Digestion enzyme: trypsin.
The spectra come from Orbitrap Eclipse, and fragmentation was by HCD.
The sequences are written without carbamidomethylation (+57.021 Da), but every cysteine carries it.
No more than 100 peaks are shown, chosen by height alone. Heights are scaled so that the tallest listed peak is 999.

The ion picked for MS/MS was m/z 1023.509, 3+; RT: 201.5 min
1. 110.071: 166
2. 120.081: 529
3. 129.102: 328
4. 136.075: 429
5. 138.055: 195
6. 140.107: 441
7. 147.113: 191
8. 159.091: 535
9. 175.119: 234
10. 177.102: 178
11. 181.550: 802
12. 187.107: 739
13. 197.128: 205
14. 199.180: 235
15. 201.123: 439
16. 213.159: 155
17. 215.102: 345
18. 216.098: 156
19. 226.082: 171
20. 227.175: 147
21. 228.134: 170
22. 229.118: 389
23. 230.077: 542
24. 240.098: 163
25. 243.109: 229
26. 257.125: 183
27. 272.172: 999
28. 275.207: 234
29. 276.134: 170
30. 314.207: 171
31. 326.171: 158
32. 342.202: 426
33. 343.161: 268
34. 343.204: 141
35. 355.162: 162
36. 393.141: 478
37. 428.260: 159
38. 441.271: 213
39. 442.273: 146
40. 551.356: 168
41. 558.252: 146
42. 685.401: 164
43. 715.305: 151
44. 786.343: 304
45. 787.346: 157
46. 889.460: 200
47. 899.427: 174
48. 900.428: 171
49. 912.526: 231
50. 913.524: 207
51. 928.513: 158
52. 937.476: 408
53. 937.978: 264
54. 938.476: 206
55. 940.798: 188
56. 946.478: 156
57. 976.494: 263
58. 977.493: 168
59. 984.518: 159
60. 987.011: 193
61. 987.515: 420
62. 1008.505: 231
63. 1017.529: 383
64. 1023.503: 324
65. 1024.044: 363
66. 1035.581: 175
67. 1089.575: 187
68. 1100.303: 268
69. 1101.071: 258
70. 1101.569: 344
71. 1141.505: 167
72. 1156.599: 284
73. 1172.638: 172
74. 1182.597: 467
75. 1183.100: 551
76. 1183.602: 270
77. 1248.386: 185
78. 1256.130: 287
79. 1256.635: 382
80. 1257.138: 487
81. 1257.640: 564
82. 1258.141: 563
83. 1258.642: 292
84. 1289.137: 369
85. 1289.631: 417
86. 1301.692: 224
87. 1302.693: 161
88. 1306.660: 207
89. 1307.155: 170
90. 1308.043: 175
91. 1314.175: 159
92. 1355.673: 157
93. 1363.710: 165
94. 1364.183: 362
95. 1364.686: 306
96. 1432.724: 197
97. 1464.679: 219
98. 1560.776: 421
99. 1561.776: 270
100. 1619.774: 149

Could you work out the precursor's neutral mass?
M = (m/z − 1.00728) × 3 = 3067.505 Da.

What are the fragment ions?
147.113 [y1] | 275.207 [y2] | 551.356 [y4] | 1035.581 [y9] | 1172.638 [y10] | 1301.692 [y11] | 1432.724 [y12] | 1560.776 [y14] | 937.476 [y17^2] | 987.011 [y18^2] | 1101.071 [y20^2] | 1182.597 [y21^2] | 1256.130 [y22^2] | 1306.660 [y23^2] | 215.102 [b2] | 343.161 [b3] | 558.252 [b5] | 129.102 [y1-H2O] | 187.107 [a2] | 1023.503 [precursor^3] | 110.071 [imm. H] | 120.081 [imm. F] | 136.075 [imm. Y] | 937.978 [y17^2 isotope] | 938.476 [y17^2 2nd isotope] | 987.515 [y18^2 isotope] | 1101.569 [y20^2 isotope] | 1183.100 [y21^2 isotope] | 1183.602 [y21^2 2nd isotope] | 1256.635 [y22^2 isotope] | 1257.138 [y22^2 2nd isotope] | 1257.640 [y22^2 3rd isotope] | 1302.693 [y11 isotope] | 1307.155 [y23^2 isotope] | 1561.776 [y14 isotope]

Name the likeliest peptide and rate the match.
DVQNTFYDIVAELGAMEHAQAVDYIKK
Probability correct: 99%

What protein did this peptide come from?
NADPH--cytochrome P450 reductase (POR, P16435, Homo sapiens), residues 638 to 664.

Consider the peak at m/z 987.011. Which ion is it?
m/z 987.011: y18^2, the last 18 residues (VAELGAMEHAQAVDYIKK), charge 2+.